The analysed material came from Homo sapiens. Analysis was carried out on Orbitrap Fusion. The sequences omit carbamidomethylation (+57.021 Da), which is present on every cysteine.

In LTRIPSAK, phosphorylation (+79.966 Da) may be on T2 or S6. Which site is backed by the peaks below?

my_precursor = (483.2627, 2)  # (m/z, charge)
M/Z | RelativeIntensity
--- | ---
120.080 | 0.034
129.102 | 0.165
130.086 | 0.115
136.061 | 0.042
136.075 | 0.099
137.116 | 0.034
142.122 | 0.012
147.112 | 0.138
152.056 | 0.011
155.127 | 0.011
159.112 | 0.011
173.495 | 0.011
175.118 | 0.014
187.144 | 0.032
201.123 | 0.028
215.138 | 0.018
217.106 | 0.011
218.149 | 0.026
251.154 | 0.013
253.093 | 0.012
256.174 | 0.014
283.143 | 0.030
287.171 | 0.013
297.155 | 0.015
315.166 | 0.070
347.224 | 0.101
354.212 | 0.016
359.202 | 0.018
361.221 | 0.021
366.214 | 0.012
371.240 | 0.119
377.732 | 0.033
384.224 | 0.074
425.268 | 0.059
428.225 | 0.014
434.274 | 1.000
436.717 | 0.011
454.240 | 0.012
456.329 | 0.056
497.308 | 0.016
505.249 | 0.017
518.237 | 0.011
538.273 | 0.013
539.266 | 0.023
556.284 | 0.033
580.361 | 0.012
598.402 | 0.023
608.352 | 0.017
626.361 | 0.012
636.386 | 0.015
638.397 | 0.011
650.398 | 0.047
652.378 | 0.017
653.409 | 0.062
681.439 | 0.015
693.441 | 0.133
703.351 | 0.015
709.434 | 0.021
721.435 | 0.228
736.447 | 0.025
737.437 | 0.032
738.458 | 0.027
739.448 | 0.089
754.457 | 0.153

The evidence from b2 at 215.138 and b3 at 371.240 fits S6 and not T2. S6 carries the modification: LTRIPS(+79.97)AK.

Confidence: firm
Labelled peaks: y1 = 147.112, y2 = 218.149, b2 = 215.138, b3 = 371.240, y1-H2O = 129.102, y1-NH3 = 130.086, y2-NH3 = 201.123, y3-H3PO4 = 287.171, y4-H3PO4 = 384.224, y5-H3PO4 = 497.308, y6-H3PO4 = 653.409, y7-H3PO4 = 754.457, y7-H3PO4++ = 377.732, b3-NH3 = 354.212, b6-H3PO4 = 650.398, b7-H3PO4 = 721.435, b7-H3PO4++ = 361.221, a2 = 187.144, parent-H3PO4++ = 434.274